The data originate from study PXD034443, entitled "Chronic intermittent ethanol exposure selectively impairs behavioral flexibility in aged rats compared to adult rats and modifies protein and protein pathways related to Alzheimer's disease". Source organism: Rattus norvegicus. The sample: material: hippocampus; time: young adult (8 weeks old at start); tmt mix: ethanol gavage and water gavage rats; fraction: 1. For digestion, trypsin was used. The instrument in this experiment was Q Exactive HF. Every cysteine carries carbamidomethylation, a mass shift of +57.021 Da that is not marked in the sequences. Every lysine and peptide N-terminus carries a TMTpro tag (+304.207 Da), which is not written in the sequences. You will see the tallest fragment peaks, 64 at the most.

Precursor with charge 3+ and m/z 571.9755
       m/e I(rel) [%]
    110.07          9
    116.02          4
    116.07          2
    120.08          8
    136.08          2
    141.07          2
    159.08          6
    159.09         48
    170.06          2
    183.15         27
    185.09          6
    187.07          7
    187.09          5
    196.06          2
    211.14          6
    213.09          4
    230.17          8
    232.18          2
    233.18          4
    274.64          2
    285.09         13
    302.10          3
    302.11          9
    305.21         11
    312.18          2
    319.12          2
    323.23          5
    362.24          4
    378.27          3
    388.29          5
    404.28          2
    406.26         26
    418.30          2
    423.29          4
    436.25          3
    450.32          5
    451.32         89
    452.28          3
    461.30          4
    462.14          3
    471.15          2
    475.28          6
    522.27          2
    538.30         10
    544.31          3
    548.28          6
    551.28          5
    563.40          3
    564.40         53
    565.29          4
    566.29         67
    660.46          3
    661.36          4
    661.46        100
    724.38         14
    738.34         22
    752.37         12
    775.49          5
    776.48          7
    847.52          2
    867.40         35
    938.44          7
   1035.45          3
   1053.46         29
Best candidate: TCWDADPLK
Reliability: confident
Error: -0.4 ppm | Share of listed intensity explained: 78% | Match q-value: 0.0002 | Precursor neutral mass: 1712.905 Da | Residues the ladder does not order: none
Fragment ions:
  451.32 y1
  564.40 y2
  661.46 y3
  776.48 y4
  847.52 y5
  406.26 b1
  566.29 b2
  752.37 b3
  867.40 b4
  938.44 b5
  1053.46 b6
  548.28 b2-H2O
  1035.45 b6-H2O
  378.27 a1
  538.30 a2
  724.38 a3
  159.08 internal DA-CO
  183.15 internal PL-CO
  185.09 internal DP-CO
  187.07 internal DA
  211.14 internal PL
  213.09 internal DP
  302.10 internal DAD
  302.11 internal WD
  462.14 internal CWD
  159.09 immonium W
  305.21 tag ion